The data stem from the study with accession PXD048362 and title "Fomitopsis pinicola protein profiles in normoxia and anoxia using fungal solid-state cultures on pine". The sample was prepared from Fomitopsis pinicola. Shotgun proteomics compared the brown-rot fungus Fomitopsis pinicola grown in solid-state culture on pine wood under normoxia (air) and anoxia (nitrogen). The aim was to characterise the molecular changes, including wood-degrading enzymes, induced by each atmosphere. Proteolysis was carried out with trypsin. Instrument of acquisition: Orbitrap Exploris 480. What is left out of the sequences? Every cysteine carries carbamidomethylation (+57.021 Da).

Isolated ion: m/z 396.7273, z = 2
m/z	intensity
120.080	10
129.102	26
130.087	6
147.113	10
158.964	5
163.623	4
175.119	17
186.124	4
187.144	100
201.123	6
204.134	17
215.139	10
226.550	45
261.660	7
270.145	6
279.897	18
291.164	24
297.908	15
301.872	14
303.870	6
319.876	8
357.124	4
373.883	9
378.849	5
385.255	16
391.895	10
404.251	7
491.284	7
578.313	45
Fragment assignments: 129.102 y1-H2O; 130.087 y1-NH3; 147.113 y1; 186.124 y2-H2O; 187.144 a2; 201.123 int. LS; 204.134 y2; 215.139 b2; 291.164 y3; 404.251 y4; 491.284 y5; 578.313 y6
Candidates, best first:
* TLSSLSGK - 0.99
Explained intensity: 57% | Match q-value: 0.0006 | Neutral mass: 791.440 Da